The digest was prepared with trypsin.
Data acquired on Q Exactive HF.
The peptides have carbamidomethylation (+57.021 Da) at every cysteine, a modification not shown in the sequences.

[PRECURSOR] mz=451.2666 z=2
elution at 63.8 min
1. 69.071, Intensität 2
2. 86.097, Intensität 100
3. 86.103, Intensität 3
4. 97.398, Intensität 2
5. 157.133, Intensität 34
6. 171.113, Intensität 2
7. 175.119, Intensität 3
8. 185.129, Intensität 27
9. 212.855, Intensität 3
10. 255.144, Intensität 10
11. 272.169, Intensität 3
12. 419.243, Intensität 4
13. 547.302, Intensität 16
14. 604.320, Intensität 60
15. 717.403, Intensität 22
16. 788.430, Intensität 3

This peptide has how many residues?
A total of 9 residues.

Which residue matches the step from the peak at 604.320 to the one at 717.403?
A gap of 113.083 fits leucine or isoleucine (L/I), residue mass 113.084.

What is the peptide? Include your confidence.
LAIGGAFPR
Estimated probability: 99%

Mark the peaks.
86.097 is Imm-L/I, 157.133 is a2, 171.113 is internal IG, 175.119 is y1, 185.129 is b2, 255.144 is y2-NH3, 272.169 is y2, 419.243 is y3, 547.302 is y5, 604.320 is y6, 717.403 is y7, 788.430 is y8

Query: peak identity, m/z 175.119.
The annotation at m/z 175.119 is y1, which stands for the last residue (R), charge 1+.

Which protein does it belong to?
Aldehyde dehydrogenase family protein (NMQ05_07540, A0ACD4BA04, Microbacterium maritypicum), residues 13 to 21 (not unique: other genes encoding it, 1).